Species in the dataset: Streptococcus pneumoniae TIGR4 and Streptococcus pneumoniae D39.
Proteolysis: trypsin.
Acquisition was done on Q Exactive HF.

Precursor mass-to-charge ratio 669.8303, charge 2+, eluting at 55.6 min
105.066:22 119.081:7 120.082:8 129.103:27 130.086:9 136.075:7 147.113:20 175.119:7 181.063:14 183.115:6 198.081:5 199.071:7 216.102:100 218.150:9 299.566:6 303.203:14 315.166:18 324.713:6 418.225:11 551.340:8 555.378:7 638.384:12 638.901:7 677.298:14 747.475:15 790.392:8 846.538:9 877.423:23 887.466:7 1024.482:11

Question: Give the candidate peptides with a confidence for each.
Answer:
  SQVFSISGDDGVK - 99%

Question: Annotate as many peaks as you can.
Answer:
| m/z | ion |
|---|---|
| 147.113 | y1 |
| 303.203 | y3 |
| 418.225 | y4 |
| 677.298 | y7 |
| 790.392 | y8 |
| 877.423 | y9 |
| 1024.482 | y10 |
| 216.102 | b2 |
| 315.166 | b3 |
| 129.103 | y1-H2O |
| 130.086 | y1-NH3 |
| 199.071 | b2-NH3 |
| 120.082 | imm F |

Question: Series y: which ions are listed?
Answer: y1, y3, y4, y7, y8, y9 and y10.

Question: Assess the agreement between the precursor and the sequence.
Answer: From the calculated m/z, 669.8304, an error of -0.2 ppm follows.

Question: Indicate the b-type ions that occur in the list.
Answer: b2 and b3.

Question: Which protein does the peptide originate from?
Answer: Cell wall-associated serine protease PrtA (prtA, A0A0H2ZRA8, Streptococcus pneumoniae), residues 569 to 581.